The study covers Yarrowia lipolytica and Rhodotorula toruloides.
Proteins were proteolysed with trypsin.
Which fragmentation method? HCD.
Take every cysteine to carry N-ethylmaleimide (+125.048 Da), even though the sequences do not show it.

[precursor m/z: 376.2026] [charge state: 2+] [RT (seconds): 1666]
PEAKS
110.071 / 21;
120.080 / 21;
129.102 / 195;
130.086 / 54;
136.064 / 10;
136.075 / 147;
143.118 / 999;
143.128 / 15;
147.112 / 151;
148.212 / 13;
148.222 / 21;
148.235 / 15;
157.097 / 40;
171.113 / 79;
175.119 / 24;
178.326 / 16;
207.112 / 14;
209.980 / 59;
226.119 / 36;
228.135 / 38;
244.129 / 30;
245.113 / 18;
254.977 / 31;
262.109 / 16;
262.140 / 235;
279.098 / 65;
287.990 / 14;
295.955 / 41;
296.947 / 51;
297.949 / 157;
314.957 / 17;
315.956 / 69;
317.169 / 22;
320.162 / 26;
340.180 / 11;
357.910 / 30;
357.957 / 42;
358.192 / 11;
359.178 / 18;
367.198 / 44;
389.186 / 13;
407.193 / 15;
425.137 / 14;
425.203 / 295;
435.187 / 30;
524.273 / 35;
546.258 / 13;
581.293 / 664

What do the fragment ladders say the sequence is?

The precursor sits at m/z 376.2026 with charge 2+, so the neutral mass is 750.391 Da.

y series, read from the C-terminus, beginning at water plus a proton (19.018):
y1 147.112: +128.094 = K
y2 262.140: +115.028 = D
y3 425.203: +163.063 = Y
y4 524.273: +99.070 = V
y5 581.293: +57.020 = G
From: last y ion; to: whole peptide (MH+); difference: 170.10 = a mass that would fit A + V, or G + L/I

The b ions, taken from the N-terminus, build up from a proton (1.007):
b2 171.113: +170.106 = a mass that would fit A + V, or G + L/I
b3 228.135: +57.022 = G

These singly charged ions give only part of the sequence: [gap 170.106]GVYDK.

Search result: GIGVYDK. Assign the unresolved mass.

170.106 Da is GI, whose residues add up to 170.106.
Calculated mass 750.391 Da; observed 750.391 Da.

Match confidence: 99%
Explained peaks: 143.118 (a2), 581.293 (y5), 425.203 (y3), 262.140 (y2), 129.102 (y1-H2O), 147.112 (y1), 136.075 (imm. Y), 171.113 (b2), 279.098 (internal YD), 130.086 (y1-NH3), 367.198 (parent-H2O^2+), 157.097 (internal GV), 228.135 (b3), 524.273 (y4), 435.187 (internal GVYD), 244.129 (y2-H2O), 320.162 (internal GVY), 245.113 (y2-NH3), 407.193 (y3-H2O)